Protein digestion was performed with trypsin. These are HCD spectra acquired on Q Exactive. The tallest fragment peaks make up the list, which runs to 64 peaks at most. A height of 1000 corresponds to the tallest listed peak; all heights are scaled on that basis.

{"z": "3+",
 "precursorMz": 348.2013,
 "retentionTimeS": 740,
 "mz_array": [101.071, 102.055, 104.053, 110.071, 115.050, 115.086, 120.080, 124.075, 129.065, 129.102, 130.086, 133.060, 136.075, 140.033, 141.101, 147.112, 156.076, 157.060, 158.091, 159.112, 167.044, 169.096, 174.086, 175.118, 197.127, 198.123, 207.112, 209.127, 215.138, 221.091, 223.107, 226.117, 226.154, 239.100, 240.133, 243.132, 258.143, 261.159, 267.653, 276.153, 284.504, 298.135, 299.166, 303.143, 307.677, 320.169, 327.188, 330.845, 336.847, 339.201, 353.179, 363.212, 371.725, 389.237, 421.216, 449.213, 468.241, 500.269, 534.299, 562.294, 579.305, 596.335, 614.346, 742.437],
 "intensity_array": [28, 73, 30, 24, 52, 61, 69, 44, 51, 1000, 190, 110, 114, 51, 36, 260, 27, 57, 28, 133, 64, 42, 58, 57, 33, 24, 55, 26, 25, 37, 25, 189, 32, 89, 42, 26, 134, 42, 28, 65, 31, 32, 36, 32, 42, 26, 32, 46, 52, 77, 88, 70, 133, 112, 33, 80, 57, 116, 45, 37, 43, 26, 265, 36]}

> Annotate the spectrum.
147.112,y1+ +K
276.153,y2+ +E
389.237,y3+ +L
614.346,y5+ +PQ
307.677,y5++
742.437,y6+ +K
371.725,y6++
129.102,y1-H2O+
130.086,y1-NH3+
258.143,y2-H2O+
500.269,y4-NH3+
596.335,y5-H2O+
299.166,y5-NH3++
363.212,y6-NH3++
174.086,a2+
339.201,int PQL
468.241,int PQLE
101.071,immonium Q
102.055,immonium E

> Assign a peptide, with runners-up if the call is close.
NSVKPQLEK 0.99